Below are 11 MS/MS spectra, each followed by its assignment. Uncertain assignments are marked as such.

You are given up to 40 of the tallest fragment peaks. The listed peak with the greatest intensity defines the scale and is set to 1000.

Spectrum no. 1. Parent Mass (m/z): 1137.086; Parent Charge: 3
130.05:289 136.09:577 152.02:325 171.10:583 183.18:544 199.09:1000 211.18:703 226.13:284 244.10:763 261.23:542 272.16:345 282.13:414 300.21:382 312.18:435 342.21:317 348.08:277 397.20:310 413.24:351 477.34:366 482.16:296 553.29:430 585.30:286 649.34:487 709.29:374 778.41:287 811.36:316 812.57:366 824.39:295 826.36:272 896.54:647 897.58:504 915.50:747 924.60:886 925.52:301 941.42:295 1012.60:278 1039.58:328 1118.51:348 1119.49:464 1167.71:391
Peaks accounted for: none
Suggested sequence: no reliable match

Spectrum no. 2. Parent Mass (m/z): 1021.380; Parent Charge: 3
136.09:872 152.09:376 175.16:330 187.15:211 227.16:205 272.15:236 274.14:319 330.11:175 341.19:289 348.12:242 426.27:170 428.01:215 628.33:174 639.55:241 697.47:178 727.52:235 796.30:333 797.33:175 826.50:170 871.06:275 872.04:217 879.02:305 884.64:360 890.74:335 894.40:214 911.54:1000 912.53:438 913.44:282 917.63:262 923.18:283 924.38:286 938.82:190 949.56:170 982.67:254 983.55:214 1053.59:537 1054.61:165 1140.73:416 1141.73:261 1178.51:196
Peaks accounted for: none
Suggested sequence: unknown

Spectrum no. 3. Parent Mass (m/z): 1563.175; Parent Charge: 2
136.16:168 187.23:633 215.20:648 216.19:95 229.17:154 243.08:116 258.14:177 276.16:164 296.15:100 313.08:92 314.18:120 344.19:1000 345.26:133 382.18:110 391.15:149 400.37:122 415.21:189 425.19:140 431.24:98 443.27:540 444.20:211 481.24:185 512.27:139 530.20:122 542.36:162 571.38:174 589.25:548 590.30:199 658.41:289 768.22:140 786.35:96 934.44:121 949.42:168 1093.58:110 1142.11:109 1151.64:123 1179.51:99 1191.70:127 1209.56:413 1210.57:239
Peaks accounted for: none
Suggested sequence: no reliable match

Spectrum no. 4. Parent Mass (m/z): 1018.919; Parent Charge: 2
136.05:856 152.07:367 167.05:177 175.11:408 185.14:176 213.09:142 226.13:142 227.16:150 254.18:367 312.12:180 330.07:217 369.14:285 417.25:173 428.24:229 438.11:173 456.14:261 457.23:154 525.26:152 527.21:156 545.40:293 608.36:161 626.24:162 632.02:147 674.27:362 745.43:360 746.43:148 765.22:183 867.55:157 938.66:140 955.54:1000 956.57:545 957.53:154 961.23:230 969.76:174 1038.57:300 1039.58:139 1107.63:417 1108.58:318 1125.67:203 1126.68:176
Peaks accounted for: none
Suggested sequence: no confident match

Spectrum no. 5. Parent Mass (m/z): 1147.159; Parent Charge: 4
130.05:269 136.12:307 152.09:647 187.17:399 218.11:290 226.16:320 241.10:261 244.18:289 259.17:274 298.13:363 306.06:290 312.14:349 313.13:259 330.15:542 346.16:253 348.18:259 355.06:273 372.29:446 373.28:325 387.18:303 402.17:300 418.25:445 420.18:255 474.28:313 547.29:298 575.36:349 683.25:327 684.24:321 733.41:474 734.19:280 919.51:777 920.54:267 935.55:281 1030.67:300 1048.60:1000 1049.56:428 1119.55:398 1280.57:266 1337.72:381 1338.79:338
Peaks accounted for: none
Suggested sequence: no confident match

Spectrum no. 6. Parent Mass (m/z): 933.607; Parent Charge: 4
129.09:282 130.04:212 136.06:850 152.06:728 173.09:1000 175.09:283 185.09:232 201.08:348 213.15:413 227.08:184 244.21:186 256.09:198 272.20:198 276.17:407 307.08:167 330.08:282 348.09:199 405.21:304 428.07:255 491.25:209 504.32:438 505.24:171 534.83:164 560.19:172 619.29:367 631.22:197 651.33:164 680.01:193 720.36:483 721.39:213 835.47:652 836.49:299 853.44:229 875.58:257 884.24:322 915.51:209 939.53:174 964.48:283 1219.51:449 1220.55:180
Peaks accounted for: none
Suggested sequence: no confident match

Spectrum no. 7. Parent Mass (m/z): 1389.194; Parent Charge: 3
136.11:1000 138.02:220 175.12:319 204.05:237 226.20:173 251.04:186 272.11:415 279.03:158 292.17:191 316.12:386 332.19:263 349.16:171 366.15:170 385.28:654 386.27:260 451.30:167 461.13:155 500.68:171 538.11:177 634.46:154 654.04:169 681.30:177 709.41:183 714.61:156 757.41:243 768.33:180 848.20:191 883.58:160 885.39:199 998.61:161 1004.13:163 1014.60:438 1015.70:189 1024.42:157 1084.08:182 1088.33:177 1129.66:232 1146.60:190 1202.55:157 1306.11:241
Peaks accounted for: none
Suggested sequence: unassigned

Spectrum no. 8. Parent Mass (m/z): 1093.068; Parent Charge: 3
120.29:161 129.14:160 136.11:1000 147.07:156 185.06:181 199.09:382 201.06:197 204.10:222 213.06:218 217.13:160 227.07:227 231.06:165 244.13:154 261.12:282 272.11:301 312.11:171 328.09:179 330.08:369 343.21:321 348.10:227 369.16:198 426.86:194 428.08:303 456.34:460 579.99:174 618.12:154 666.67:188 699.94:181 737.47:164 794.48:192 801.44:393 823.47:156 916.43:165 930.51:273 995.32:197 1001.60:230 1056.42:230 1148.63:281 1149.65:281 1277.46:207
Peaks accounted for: none
Suggested sequence: no peptide assigned

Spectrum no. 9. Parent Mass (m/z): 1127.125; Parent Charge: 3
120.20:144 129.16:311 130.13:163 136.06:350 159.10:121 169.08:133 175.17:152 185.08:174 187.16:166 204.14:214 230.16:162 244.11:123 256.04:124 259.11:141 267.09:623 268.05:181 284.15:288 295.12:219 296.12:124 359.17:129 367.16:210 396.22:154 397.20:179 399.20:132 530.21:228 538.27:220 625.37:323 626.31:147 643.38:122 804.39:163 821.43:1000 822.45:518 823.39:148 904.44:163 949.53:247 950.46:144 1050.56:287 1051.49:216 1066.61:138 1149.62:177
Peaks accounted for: none
Suggested sequence: not identified

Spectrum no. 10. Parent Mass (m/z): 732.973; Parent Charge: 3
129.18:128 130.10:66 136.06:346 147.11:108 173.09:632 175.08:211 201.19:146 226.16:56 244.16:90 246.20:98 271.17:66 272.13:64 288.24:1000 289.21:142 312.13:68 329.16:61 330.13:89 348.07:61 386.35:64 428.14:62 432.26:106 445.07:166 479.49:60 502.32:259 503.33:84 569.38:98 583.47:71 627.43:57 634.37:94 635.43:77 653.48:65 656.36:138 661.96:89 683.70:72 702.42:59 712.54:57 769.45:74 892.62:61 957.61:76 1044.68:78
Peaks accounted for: 147.11 [y1 +K]; 246.20 [y2 +V]; 432.26 [y4 +GE]; 569.38 [y5 +H]; 656.36 [y6 +S]; 769.45 [y7 +L]; 957.61 [y9 +ST]; 479.49 [y9²⁺]; 1044.68 [y10 +S]; 201.19 [b2 +SI]; 329.16 [b3 +Q]; 386.35 [b4 +G]; 129.18 [y1-H2O]; 312.13 [b3-NH3]; 173.09 [a2]
Suggested sequence: SIQGSS[+79.9663]TSSS[+79.9663]ASSTLSHGEVK - 5%; SIQGSS[+79.9663]TSS[+79.9663]SASSTLSHGEVK - 5%; SIQGSS[+79.9663]TS[+79.9663]SSASSTLSHGEVK - 5%; SIQGSSTS[+79.9663]SS[+79.9663]ASSTLSHGEVK - 5%
Positional isomers that this scan does not fully resolve.

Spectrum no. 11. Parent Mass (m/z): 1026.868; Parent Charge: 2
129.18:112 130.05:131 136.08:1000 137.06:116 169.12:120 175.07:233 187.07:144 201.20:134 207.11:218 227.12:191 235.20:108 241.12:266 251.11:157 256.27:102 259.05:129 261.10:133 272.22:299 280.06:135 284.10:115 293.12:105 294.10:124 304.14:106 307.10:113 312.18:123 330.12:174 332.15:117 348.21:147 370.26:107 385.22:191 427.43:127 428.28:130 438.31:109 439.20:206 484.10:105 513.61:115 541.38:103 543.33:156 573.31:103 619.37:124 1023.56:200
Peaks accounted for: none
Suggested sequence: unassigned

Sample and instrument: The sample was sourced from Mus musculus. Source instrument: Orbitrap Fusion Lumos. MS2 resolution: low (0.5 m/z tolerance).